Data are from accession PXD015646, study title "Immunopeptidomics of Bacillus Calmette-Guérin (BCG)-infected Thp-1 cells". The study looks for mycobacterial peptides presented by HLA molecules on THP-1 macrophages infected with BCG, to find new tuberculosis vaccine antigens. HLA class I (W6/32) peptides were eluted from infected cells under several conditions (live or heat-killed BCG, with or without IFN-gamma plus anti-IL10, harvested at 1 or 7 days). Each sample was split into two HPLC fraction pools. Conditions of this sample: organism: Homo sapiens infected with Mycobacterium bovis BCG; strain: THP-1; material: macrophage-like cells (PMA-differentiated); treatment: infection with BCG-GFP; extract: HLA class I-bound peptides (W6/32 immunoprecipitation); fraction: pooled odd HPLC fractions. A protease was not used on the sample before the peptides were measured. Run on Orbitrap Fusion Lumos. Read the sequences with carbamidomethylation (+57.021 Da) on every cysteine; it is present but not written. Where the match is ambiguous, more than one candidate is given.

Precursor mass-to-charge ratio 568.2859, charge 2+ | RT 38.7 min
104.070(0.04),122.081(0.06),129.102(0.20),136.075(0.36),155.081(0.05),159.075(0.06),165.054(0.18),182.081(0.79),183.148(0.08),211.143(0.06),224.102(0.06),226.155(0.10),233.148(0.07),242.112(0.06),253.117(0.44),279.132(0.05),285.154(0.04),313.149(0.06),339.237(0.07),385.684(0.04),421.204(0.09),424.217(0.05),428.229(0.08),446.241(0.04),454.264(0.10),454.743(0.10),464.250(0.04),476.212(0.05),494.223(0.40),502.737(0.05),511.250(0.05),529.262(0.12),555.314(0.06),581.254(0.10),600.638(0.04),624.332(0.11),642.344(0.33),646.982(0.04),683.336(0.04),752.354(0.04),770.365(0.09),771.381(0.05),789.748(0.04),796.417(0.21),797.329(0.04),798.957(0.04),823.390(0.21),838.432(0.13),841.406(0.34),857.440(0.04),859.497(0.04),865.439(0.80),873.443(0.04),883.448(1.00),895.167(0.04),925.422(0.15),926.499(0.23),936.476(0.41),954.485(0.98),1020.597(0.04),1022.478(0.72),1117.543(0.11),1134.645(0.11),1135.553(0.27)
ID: LPKDTSPGSAY - secure, 99%
Calculated mass: 1134.5557 Da
Mass error: +1.4 ppm
Matched intensity: 74%
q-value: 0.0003
Measured neutral mass: 1134.557 Da
Residues whose order the peaks leave open: P7-G8
Matched peaks: 182.08 = y1 | 253.12 = y2 | 494.22 = y5 | 581.25 = y6 | 797.33 = y8 | 925.42 = y9 | 1022.48 = y10 | 211.14 = b2 | 339.24 = b3 | 454.26 = b4 | 555.31 = b5 | 642.34 = b6 | 796.42 = b8 | 883.45 = b9 | 954.49 = b10 | 476.21 = y5-H2O | 502.74 = y10-H2O^2 | 624.33 = b6-H2O | 865.44 = b9-H2O | 936.48 = b10-H2O | 183.15 = a2 | 1135.55 = parent | 155.08 = int PG | 159.08 = int SA | 224.10 = int SPG-H2O | 226.16 = int PK | 242.11 = int SPG | 313.15 = int PGSA | 529.26 = int PKDTS | 136.08 = Y immonium